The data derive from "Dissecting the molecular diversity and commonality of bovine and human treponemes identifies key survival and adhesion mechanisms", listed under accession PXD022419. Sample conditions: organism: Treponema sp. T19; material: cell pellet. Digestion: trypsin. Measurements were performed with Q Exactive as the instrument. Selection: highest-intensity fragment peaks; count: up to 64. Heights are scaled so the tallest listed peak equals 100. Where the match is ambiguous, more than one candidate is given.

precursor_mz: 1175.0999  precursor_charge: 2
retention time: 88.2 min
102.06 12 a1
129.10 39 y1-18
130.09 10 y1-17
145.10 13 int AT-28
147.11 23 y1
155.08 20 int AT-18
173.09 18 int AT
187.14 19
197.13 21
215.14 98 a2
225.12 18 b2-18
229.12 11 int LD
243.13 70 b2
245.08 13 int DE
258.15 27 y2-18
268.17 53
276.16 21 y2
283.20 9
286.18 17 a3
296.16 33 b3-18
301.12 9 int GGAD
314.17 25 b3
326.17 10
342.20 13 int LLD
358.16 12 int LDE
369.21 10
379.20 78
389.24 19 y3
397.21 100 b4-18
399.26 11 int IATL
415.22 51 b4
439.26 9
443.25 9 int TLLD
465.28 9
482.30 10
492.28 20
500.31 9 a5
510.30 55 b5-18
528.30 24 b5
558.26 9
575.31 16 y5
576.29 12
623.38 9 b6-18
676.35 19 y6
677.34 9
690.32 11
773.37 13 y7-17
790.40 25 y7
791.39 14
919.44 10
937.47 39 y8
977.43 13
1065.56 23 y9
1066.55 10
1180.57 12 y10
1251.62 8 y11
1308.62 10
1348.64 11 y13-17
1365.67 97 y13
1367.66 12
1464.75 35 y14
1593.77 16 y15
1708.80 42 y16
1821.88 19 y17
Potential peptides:
* EIATLLDEVGGADKFNTGEIEK (prob. 99%)
Theoretical neutral mass: 2348.1747 Da
Error: +4.5 ppm
Source protein: Cytoplasmic filament protein A (HMPREF9195_01618, A0AA87TEN0)
Precursor neutral mass: 2348.185 Da
Order not shown by the fragments: E1-I2, G18-E19